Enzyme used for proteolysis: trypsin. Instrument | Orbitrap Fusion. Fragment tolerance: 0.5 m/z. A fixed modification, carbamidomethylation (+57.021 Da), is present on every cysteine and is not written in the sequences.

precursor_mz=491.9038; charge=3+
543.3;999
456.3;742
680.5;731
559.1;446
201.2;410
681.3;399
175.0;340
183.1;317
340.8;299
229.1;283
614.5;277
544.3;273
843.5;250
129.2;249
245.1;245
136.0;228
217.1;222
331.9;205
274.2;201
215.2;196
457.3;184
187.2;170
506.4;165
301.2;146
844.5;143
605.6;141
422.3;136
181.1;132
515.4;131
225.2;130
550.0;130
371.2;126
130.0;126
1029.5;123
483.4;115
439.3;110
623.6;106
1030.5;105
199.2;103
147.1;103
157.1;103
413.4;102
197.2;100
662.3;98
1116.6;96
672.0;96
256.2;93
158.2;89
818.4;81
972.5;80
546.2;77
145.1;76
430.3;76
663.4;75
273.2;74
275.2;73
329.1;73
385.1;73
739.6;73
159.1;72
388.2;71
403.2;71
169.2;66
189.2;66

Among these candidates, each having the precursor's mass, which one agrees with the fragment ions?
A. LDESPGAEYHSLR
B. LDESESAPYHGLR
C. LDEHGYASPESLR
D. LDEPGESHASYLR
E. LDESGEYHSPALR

Which one? E, LDESGEYHSPALR. Matched b and y ions per candidate: 12 for A, 9 for B, 9 for C, 7 for D and 15 for E.

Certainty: 0.99
Fragment ions:
Y immonium: 136.0
y1-H2O: 157.1
y1: 175.0
a2: 201.2
b2: 229.1
y6-H2O^2: 331.9
y6^2: 340.8
y7-H2O^2: 413.4
y7^2: 422.3
y4-NH3: 439.3
y4: 456.3
y4+i: 457.3
y9-H2O^2: 506.4
y9^2: 515.4
y5: 543.3
y5+i: 544.3
y10^2: 559.1
y11^2: 623.6
y6-H2O: 662.3
y12-H2O^2: 672.0
y6: 680.5
y6+i: 681.3
y7: 843.5
y7+i: 844.5
y8: 972.5
y9: 1029.5
y10: 1116.6